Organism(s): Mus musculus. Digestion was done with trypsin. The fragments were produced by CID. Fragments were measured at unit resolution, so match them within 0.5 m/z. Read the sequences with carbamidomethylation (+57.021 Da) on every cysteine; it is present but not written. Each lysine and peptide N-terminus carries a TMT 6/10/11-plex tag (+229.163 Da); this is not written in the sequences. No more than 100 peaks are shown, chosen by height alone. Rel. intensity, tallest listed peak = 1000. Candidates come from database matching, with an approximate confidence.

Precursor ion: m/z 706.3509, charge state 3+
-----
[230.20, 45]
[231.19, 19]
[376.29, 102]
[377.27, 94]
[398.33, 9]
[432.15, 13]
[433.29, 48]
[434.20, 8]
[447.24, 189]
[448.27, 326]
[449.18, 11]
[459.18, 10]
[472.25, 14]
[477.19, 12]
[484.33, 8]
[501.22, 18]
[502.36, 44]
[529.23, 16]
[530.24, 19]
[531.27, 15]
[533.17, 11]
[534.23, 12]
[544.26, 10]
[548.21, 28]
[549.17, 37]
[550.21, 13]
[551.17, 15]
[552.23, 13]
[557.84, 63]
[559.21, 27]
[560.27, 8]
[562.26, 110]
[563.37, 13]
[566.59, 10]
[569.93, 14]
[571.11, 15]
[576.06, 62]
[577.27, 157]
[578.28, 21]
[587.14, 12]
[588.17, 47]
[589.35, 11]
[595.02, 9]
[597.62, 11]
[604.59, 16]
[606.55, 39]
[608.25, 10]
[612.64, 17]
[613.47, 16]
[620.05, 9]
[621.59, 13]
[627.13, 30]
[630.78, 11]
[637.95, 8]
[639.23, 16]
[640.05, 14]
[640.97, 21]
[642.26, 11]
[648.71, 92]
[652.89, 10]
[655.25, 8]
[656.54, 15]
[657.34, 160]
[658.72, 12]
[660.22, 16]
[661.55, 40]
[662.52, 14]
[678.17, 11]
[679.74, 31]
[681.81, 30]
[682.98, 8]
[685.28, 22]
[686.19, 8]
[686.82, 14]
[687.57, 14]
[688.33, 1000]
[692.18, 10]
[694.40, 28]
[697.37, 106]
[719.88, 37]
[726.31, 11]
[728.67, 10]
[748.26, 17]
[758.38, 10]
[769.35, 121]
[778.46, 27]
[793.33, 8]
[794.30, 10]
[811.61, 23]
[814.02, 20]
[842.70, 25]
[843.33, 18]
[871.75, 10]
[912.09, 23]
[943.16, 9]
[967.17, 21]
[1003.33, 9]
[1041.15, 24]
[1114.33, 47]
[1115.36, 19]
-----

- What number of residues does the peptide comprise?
  Peptide length = 15 residues.

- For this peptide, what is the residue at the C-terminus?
  That is lysine (K).

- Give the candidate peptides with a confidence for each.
  VMS(+79.97)PENFPSASVEGK [99%]

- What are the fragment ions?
  688.33 y11-H2O++, 769.35 b12-H2O++, 562.26 y3, 697.37 y11++, 376.29 y1, 576.06 y9++, 433.29 y2, 1114.33 b7, 502.36 y8++, 661.55 y4, 719.88 b11-H2O++, 679.74 b11-H3PO4++, 627.13 b3, 778.46 b12++, 685.28 b10++, 640.97 b9-H2O++, 1115.36 b7 13C, 662.52 y4 13C, 563.37 y3 13C, 434.20 y2 13C

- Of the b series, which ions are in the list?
  b3, b7, b10 and b12.

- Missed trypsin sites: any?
  No missed sites.